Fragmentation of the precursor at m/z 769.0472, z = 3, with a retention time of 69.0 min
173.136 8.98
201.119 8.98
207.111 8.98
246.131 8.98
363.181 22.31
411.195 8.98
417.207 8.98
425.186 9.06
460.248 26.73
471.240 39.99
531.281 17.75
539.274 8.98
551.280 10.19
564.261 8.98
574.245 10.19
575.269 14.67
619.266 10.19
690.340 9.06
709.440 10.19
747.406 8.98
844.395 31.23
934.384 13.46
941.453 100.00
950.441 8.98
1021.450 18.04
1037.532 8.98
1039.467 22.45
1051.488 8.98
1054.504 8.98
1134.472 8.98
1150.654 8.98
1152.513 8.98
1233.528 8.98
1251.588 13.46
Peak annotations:
363.181,y3 +SEK
460.248,y4 +P
531.281,y5 +A
844.395,y8 +PTD
941.453,y9 +P
471.240,y9++
201.119,b2 +SL
564.261,b5 +ESF
1152.513,b10
1251.588,b11 +V
1037.532,y10-NH3
934.384,b8-H2O
1021.450,b9-H2O
Proposed peptide: SLESFLDC[Carbamidomethyl]SLVLPPTDAPSEK
Posterior probability: 90%
Mods: carbamidomethylation on C8
Chemical formula: C101H161N23O36S
Theoretical neutral mass: 2304.1195 Da
Bond coverage: 9 of 20
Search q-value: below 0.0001
From protein: Band 3 anion transport protein (Slc4a1, P04919)
Location: 323-343
Measured neutral mass: 2304.120 Da
Order not fixed by the main ion series: S1-L2, E3-F5, L6-L10, P14-D16, S19-K21

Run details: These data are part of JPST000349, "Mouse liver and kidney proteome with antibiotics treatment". Sample: Mus musculus. Sample details: material: liver. The proteins had been digested by trypsin. Measurements were performed with TripleTOF 5600 as the instrument.